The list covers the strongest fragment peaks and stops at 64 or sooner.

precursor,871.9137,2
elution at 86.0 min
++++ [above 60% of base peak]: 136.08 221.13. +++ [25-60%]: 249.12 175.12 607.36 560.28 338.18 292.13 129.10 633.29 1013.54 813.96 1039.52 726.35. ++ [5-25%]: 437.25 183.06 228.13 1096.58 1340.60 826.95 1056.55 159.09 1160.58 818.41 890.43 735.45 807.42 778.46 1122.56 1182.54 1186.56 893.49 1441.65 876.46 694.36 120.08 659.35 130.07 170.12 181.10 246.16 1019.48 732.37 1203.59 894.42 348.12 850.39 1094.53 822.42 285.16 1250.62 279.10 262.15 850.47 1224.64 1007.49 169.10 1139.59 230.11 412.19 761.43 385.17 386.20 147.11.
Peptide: TFYQM[Oxidation]YDK[Carbamyl]GLVYR
Reliability: 0.90
Also possible: none close
Modifications: oxidation on M5 and carbamylation on K8
Chemical formula: C80H115N19O23S
Monoisotopic mass: 1741.8134 Da
Share of listed intensity explained: 40%
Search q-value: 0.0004
Protein's organism: Homo sapiens
Precursor neutral mass: 1741.813 Da
Matched peaks:
imm. F 120.08
imm. Y 136.08
y1 175.12
a2 221.13
b2 249.12
y2 338.18
b3 412.19
y3 437.25
y5 607.36
y6-NH3 761.43
y6 778.46
y7-NH3 876.46
y7 893.49
y8-NH3 1039.52
y8 1056.55
y9-CH4SO 1139.59
y9-NH3 1186.56
y9 1203.59

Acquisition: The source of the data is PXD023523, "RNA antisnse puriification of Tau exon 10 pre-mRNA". The sample originates from Homo sapiens. Sample conditions: strain: SH-SY5Y; material: cells; genotype: stably expressing Tau minigene; treatment: Tau minigene pre-mRNA probe pull-down; extract: RNA antisense purification after UV crosslinking. The digestion used trypsin. Mass spectrometer Q Exactive HF, fragmentation HCD.